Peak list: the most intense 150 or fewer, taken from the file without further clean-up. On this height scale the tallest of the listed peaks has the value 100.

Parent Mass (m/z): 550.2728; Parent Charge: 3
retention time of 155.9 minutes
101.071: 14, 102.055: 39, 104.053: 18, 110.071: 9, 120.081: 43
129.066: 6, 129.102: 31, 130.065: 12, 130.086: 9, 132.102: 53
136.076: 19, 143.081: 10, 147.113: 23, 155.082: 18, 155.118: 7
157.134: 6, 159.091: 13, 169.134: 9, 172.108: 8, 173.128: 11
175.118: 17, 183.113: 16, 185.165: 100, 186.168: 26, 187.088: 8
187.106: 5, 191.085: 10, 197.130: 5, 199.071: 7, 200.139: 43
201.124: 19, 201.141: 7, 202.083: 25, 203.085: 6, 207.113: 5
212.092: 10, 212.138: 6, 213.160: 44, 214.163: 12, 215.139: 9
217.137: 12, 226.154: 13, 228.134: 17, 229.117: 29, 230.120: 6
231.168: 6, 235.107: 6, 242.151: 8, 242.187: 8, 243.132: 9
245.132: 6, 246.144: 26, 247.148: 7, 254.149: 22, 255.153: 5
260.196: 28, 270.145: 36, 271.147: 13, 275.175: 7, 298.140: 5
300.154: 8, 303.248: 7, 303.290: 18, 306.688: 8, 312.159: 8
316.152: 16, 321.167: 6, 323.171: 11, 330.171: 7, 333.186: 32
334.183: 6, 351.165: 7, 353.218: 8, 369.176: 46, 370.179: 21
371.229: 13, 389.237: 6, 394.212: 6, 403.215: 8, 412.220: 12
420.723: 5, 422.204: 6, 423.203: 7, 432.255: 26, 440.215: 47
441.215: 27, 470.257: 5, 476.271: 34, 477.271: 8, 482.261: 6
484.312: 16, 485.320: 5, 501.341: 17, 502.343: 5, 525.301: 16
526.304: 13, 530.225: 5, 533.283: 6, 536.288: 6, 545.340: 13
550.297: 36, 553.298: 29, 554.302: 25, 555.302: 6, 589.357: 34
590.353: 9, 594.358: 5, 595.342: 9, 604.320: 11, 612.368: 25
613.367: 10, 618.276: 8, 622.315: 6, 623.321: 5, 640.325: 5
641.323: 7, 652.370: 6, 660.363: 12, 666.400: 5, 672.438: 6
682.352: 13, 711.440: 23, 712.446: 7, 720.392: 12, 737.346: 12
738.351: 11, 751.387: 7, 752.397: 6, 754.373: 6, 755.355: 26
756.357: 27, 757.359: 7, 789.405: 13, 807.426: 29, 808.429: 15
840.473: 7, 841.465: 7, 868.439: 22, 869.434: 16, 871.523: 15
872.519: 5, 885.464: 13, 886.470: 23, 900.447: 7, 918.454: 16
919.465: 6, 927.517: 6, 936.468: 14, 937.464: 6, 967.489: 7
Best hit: LMMNQLEEDLVSAR (confidence 90%)
Formula: C68H117N19O24S2
Precursor error: +0.3 ppm
Bonds covered: 9 of 13
Protein: Citron Rho-interacting kinase (CIT, O14578)
Protein's organism: Homo sapiens
Order not fixed by the main ion series: L1-M2, M3-Q5, S12-A13
Fragment ions:
| m/z | ion |
|---|---|
| 101.071 | imm Q |
| 102.055 | imm E |
| 104.053 | imm M |
| 175.118 | y1 |
| 217.137 | a2 |
| 245.132 | b2 |
| 333.186 | y3 |
| 432.255 | y4 |
| 545.340 | y5 |
| 618.276 | b5 |
| 660.363 | y6 |
| 789.405 | y7 |
| 900.447 | y8-H2O |
| 918.454 | y8 |
| 919.465 | y8 isotope |

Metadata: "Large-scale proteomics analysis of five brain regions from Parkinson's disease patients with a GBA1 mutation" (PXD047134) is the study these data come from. The analysed material came from Homo sapiens. Recorded for this sample: material: brain tissue; clinical group: idiopathic Parkinson's disease. Proteolytic enzyme: trypsin. Fragmentation was carried out by HCD, with Q Exactive HF as the instrument.